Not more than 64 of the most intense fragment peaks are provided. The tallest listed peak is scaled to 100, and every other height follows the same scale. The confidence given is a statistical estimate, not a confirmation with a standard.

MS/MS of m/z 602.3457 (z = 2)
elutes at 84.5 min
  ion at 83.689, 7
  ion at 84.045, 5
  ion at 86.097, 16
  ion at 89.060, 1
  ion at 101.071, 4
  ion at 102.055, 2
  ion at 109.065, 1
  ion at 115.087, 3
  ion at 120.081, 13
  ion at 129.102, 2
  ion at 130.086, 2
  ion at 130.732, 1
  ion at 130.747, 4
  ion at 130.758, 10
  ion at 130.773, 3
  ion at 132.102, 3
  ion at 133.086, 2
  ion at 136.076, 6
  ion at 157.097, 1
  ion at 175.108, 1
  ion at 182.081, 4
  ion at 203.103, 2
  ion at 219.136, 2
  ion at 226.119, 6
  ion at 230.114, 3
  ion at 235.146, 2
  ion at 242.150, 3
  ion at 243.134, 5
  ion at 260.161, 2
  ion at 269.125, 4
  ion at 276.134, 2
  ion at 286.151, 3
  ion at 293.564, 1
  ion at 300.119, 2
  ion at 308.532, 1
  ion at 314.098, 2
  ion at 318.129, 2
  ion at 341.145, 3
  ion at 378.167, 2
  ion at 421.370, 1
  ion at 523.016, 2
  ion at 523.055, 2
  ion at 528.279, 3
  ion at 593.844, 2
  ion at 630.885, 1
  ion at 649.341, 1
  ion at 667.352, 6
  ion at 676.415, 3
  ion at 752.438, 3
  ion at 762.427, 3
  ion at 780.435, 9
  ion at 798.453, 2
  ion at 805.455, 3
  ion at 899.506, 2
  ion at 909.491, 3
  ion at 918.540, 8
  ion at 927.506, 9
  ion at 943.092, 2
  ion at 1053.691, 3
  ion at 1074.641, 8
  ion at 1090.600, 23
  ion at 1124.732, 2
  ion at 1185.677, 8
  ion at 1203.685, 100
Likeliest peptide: ERLERIFQL
How sure: high, 99%
Chemical formula: C54H90N16O15
Precursor error: -0.3 ppm
Bonds covered: 6 of 8
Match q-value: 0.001
Protein match: Helicase SRCAP (SRCAP, Q6ZRS2)
Species: Homo sapiens
Residues whose order the peaks leave open: R5-F7
Assignments: 84.045 Imm-E-H2O | 86.097 Imm-L/I | 101.071 Imm-Q | 102.055 a1 | 120.081 Imm-F | 132.102 y1 | 242.150 y2-H2O | 243.134 y2-NH3 | 260.161 y2 | 269.125 b2-NH3 | 286.151 b2 | 528.279 b4 | 667.352 b5-NH3 | 676.415 y5 | 780.435 b6-NH3 | 805.455 y6 | 918.540 y7 | 927.506 b7-NH3 | 1074.641 y8 | 1203.685 p

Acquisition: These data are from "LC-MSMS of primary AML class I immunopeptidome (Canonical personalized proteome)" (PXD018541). Organism(s): Homo sapiens. The sample: material: leukemic blasts; clinical group: acute myeloid leukemia; extract: MHC class I peptides. Keep in mind that nobody digested this sample with a protease before measuring it. Spectra were acquired on Q Exactive HF.